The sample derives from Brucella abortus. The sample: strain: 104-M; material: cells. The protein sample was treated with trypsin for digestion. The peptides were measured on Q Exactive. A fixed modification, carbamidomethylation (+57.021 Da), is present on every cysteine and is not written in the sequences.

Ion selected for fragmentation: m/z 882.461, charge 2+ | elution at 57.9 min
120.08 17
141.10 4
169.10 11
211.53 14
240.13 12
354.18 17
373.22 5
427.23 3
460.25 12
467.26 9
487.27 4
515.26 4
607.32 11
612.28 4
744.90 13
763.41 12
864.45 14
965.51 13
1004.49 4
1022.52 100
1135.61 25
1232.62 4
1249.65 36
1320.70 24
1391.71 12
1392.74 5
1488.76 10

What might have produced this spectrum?
AGFPAANIGTTGVFSPTR
Assignment confidence: 0.99

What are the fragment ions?
y3 = 373.22 | y4 = 460.25 | y5 = 607.32 | y7 = 763.41 | y8 = 864.45 | y9 = 965.51 | y10 = 1022.52 | y11 = 1135.61 | y12 = 1249.65 | y13 = 1320.70 | y15++ = 744.90 | b6 = 515.26 | b15 = 1391.71 | b16 = 1488.76 | y12-NH3 = 1232.62 | b7-NH3 = 612.28 | a6 = 487.27 | PA-CO internal = 141.10 | PA internal = 169.10 | PAA internal = 240.13 | PAAN internal = 354.18 | PAANI internal = 467.26 | imm(F) = 120.08

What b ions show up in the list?
b6, b15 and b16.